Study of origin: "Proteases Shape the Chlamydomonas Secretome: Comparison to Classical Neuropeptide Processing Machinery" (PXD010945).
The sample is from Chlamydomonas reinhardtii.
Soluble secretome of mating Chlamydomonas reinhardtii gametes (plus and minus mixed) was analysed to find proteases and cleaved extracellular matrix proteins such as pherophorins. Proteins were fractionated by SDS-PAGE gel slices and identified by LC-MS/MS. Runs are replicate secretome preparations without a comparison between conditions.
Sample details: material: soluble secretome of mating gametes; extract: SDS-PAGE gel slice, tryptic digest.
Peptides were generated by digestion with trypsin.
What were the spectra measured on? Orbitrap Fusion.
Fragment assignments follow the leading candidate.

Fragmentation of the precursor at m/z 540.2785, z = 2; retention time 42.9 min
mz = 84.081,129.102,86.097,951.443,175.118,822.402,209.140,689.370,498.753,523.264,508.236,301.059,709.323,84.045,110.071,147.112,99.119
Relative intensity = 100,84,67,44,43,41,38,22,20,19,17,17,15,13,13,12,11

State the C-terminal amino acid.
R, that is, arginine.

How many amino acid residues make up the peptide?
Residues: 9.

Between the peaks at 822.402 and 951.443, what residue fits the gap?
The step is 129.041; glutamate (E) has residue mass 129.043 and matches it.

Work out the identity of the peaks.
175.118 y1+ +R | 523.264 y4+ +FNS | 709.323 y6+ +AD | 822.402 y7+ +L | 951.443 y8+ +E | 84.045 immonium E-H2O | 84.081 immonium K-NH3 | 86.097 immonium L/I

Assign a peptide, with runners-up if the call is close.
- KELADFNSR, probability 0.99